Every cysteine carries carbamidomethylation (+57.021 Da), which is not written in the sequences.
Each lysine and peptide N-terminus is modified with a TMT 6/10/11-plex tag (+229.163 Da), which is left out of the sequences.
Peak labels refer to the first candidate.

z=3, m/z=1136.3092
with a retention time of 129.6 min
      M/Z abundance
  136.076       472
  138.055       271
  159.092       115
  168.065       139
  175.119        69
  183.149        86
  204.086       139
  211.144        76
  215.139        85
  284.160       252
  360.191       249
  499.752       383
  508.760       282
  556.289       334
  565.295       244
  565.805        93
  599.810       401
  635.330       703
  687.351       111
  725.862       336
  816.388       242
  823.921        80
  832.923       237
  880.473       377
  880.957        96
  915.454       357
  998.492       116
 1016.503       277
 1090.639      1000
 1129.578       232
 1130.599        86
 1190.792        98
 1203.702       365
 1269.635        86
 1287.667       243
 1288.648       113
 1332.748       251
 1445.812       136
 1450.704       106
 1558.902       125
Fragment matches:
ion	m/z
y1	175.119
y10	1090.639
y11	1203.702
y12	1332.748
y13	1445.812
y14	1558.902
b5	687.351
b6	816.388
b7	915.454
b8	1016.503
b9	1129.578
b11	1287.667
b12	1450.704
b8-H2O	998.492
b11-H2O	1269.635
IP-CO internal	183.149
IP internal	211.144
TL internal	215.139
immonium Y	136.076
Sequence: GGVEDEVTLSAYITIALLEIPLPATHTVVR, fairly high
Modifications: only the fixed ones | Mass error: +2.8 ppm | Source protein: Alpha-2-macroglobulin (A2M, A0ABI7YCN6) | Taxon: Felis catus | Neutral mass: 3405.906 Da | Order not fixed by the main ion series: G1-D5, S10-A11, I13-A16, P21-V29

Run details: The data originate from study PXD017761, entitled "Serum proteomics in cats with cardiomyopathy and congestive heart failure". Species sampled: Felis catus. Recorded for this sample: material: serum. Protease: trypsin. The instrument used was Q Exactive.